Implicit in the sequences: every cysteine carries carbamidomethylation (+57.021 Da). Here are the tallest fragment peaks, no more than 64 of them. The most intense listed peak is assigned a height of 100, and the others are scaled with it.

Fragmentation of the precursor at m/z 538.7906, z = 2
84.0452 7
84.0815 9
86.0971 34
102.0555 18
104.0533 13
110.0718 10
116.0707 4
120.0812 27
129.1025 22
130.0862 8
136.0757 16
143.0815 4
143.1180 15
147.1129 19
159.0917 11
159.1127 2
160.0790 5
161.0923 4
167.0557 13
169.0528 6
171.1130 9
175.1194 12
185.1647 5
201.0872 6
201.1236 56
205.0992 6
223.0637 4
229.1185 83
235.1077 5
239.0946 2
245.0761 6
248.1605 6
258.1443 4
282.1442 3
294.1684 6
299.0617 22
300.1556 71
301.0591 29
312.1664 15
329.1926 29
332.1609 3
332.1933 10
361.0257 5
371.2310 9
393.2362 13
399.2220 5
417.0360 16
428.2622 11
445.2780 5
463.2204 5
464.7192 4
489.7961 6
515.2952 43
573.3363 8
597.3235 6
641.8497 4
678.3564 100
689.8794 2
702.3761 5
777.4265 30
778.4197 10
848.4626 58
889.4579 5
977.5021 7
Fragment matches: 678.3564 (y6); 229.1185 (b2); 300.1556 (b3); 848.4626 (y8); 201.1236 (a2); 515.2952 (y5); 777.4265 (y7); 329.1926 (y3); 102.0555 (immonium E); 136.0757 (immonium Y); 143.1180 (internal-AV-CO); 312.1664 (y3-NH3); 175.1194 (y1); 428.2622 (y4); 371.2310 (a4); 171.1130 (internal-AV); 84.0452 (immonium E-H2O); 977.5021 (y9); 201.0872 (internal-EA); 463.2204 (internal-EAVY); 399.2220 (b4); 282.1442 (b3-H2O)
Possible identities: {"VEAVYSVPGR": "secure"}
Molecular formula: C48H77N13O15
Calculated mass: 1075.5662 Da
Mass error: +0.4 ppm
Matched intensity: 61%
Bonds covered: 8 of 9
Source protein: Elongation factor Tu, mitochondrial (TUFM, P49411)
Residues: 265-274
Residues the ladder does not order: P8-G9
Probable co-eluting peptide: RHVFGESDELIGQK [z=3] - 147.1129 (y1); 294.1684 (b2); 332.1933 (y3); 393.2362 (b3); 445.2780 (y4); 597.3235 (b5); 889.4579 (y8)

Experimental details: organism=Homo sapiens. Sample conditions: run type: fraction series; strain: Hep3B; material: cells; health: hepatocellular carcinoma; method: Q Exactive, data-dependent LC-MS/MS; fraction: fraction 1. The technique used to fragment the peptides was HCD.